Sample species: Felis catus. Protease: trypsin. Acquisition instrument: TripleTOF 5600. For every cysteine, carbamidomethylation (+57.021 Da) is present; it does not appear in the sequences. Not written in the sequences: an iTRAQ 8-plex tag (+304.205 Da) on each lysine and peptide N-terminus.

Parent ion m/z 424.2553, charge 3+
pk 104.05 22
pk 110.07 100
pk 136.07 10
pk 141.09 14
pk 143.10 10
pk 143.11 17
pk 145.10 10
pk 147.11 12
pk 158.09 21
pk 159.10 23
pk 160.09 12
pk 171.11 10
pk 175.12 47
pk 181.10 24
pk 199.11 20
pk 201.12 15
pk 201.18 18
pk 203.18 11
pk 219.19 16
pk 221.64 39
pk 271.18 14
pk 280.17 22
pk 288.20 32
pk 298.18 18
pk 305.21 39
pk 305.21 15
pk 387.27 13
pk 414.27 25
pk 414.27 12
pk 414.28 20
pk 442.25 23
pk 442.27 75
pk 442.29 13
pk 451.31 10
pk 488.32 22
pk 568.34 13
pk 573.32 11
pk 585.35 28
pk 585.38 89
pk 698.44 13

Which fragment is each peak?
mz,ion
175.12,y1
288.20,y2
387.27,y3
488.32,y4
585.38,y5
698.44,y6
442.27,b1
221.64,b1++
573.32,b2
271.18,y2-NH3
568.34,y5-NH3
414.27,a1
181.10,internal-PT-H2O
199.11,internal-PT
201.12,internal-TV
280.17,internal-PTV-H2O
298.18,internal-PTV
104.05,M immonium
110.07,H immonium

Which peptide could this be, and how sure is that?
HMLPTVLR
Certainty: 0.99
Not ruled out: none

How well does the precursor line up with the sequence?
Theoretical m/z = 424.2584, thus error = -7.3 ppm.

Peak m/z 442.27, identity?
The peak at m/z 442.27 is the ion b1, which here means the first residue (H), charge 1+.